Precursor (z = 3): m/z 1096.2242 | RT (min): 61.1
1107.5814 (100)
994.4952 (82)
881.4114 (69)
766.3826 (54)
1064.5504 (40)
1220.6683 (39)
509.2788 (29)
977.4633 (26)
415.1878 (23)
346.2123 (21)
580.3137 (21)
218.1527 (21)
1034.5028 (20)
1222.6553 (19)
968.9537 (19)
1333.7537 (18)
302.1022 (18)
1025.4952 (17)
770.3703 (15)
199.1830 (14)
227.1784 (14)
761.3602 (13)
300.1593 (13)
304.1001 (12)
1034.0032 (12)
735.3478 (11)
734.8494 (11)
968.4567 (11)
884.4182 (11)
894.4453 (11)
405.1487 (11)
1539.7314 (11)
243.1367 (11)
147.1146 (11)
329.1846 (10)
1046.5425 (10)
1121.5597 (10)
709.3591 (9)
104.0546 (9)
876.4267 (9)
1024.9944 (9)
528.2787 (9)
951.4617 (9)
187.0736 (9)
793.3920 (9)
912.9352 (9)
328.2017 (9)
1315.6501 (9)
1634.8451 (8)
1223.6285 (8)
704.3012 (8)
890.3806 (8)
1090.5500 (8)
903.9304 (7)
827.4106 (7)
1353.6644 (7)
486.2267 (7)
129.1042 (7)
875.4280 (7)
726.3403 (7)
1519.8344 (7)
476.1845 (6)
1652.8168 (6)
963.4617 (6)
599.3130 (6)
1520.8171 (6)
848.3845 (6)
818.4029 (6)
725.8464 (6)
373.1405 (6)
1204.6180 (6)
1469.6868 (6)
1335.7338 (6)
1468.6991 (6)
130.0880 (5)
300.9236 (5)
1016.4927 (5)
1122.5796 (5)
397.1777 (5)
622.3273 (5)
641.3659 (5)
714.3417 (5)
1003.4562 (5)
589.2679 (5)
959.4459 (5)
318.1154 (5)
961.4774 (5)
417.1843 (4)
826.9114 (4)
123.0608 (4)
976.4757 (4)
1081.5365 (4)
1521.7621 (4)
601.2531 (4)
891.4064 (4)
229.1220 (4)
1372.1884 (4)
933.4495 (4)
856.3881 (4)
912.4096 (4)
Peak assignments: y1 at 147.11, y2 at 218.15, y3 at 346.21, y4 at 509.28, y5 at 580.31, y6 at 709.36, y7 at 766.38, y8 at 881.41, y9 at 994.50, y10 at 1107.58, y11 at 1220.67, y12 at 1333.75, y15 at 1634.85, b2 at 243.14, b5 at 622.33, b7 at 793.39, b8 at 894.45, b9 at 951.46, b10 at 1064.55, b13 at 1353.66, b14 at 1468.70, b14++ at 734.85, b15 at 1539.73, b15++ at 770.37, b16 at 1652.82, b16++ at 826.91, b17++ at 884.42, b18++ at 912.94, b19++ at 977.46, b20++ at 1034.00, b21++ at 1090.55, y1-H2O at 129.10, y1-NH3 at 130.09, y3-H2O at 328.20, y3-NH3 at 329.18, b8-H2O at 876.43, b9-H2O at 933.45, b10-H2O at 1046.54, b12-H2O at 1204.62, b14-H2O++ at 725.85, b14-NH3++ at 726.34, b15-H2O++ at 761.36, b16-NH3++ at 818.40, b17-H2O++ at 875.43, b18-H2O++ at 903.93, b19-H2O++ at 968.46, b19-NH3++ at 968.95, b20-H2O++ at 1024.99, b20-NH3++ at 1025.50, b21-H2O++ at 1081.54, internal DA at 187.07, internal LL-CO at 199.18, internal LL at 227.18, internal LD at 229.12, internal DAL at 300.16, internal DGE at 302.10, internal MDA at 318.12, internal DGEA at 373.14, internal GTMD at 405.15, internal DALD at 415.19, immonium M at 104.05, b14++ iso1 at 735.35, b16++ iso1 at 827.41, b20++ iso1 at 1034.50
Top hit: ELLEHGNTGIGTMDALDGELIIIDGEAYQAK
Est. probability: 99%
Chemical formula: C142H228N36O51S
Bonds covered: 24 of 30
Source protein: Alpha-acetolactate decarboxylase (budA, A0AAW9K7G4)
Taxon: Carnobacterium maltaromaticum
Observed mass: 3285.651 Da

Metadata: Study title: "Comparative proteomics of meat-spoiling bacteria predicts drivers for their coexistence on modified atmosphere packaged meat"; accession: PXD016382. Recorded for this sample: material: bacterial cells; medium: meat simulation medium; time: exponential growth phase. Proteins were digested with trypsin. Fragmentation: HCD; instrument: Q Exactive HF-X.